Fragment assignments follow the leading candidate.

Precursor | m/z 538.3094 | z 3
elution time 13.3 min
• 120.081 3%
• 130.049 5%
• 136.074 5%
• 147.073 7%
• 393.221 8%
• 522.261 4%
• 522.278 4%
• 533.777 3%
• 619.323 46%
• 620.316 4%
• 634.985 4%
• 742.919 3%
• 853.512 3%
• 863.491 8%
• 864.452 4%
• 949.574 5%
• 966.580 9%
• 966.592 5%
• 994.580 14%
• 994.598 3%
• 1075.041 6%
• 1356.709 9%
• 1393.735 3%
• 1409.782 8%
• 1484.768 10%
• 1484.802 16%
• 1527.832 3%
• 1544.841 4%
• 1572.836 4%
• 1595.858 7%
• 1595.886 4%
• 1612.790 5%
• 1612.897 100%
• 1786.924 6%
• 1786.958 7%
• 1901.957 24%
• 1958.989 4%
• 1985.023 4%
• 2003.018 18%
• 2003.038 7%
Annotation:
m/z 120.081: immonium F
m/z 136.074: immonium Y
m/z 393.221: y3
m/z 522.261: y4
m/z 619.323: y5
m/z 620.316: y5 M+1
m/z 742.919: y12++
m/z 863.491: b7-H2O
m/z 864.452: b7-NH3
m/z 966.592: a8
m/z 994.580: b8
m/z 1356.709: y11
m/z 1484.802: y12
m/z 1612.897: p
Matches:
1) KKYRGFTIPEAFR (high)
Modified residues: none | Mass error: +11.0 ppm | Share of listed intensity explained: 58% | Backbone bonds with an ion: 5 of 12 | Protein's organism: Homo sapiens | Measured neutral mass: 1611.906 Da
Probable co-eluting peptide: RPGRGEPRFISVGYVDDTQ/4 at m/z 538.03, with y1 147.073, b13 1409.782, b14 1572.836, b16 1786.924, b17 1901.957, b18 2003.018

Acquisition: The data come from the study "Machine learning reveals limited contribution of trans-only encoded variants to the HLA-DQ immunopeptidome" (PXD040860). Biological source: Homo sapiens. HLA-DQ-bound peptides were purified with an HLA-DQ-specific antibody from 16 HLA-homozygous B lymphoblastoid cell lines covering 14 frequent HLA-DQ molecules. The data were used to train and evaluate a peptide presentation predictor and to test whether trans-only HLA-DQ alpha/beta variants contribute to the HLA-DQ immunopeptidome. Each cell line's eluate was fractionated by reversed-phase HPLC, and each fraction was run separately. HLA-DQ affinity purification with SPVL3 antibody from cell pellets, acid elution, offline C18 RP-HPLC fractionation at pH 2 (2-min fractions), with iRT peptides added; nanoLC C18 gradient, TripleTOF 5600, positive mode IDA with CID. Sample conditions: run type: fraction series; strain: IHW09061; material: HLA-homozygous B lymphoblastoid cells; medium: RPMI with 15% fetal bovine serum and sodium pyruvate; extract: HLA-DQ-bound peptides (SPVL3 antibody affinity eluate); fraction: RP-HPLC fraction 21. The peptides under study were measured in the absence of a protease digestion step. The peptides were measured on TripleTOF 5600.